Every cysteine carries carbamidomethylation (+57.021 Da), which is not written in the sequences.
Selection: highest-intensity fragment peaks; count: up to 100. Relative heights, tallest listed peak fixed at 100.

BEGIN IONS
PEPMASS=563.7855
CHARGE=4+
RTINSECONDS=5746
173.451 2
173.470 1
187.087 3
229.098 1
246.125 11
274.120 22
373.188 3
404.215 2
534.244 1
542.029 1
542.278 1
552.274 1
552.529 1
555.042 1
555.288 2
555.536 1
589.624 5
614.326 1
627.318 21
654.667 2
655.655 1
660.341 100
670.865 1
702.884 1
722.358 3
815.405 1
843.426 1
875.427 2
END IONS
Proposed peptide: SWVLHECLERVPENVDAAK (secure, 99%)
Modified residues: only the fixed ones
Precursor error: +3.3 ppm
Bond coverage: 10 of 18
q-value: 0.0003
Source protein: Neuroblastoma amplified sequence (Nbas, E9Q411)
Residues the ladder does not order: E6-C7, E9-V11, P12-N14, D16-K19
Assignments:
660.34  y17 3+
274.12  b2
627.32  y16 3+
246.13  a2
589.62  y15 3+
373.19  b3
875.43  b14 2+
404.22  y4
614.33  y11 2+
843.43  y8
815.41  y14 2+
670.87  y12 2+
542.28  y18 4+ iso1
542.03  y18 4+

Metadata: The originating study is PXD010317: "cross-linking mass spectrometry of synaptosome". Taxonomy: Mus musculus. Cross-linking mass spectrometry with the MS-cleavable cross-linker DSSO was used to map protein-protein interactions and complex architecture in synaptosome and microsome fractions from mouse hippocampus and cerebellum. Each preparation was fractionated by strong cation exchange and the later, higher-charged fractions were analysed by LC-MS. Sample conditions: run type: fraction series; strain: C57BL/6; material: cerebellum; extract: synaptosome fraction; treatment: DSSO cross-linking; fraction: SCX fraction 19. The protease used was trypsin. How were the spectra acquired? On LTQ Orbitrap Elite, using CID.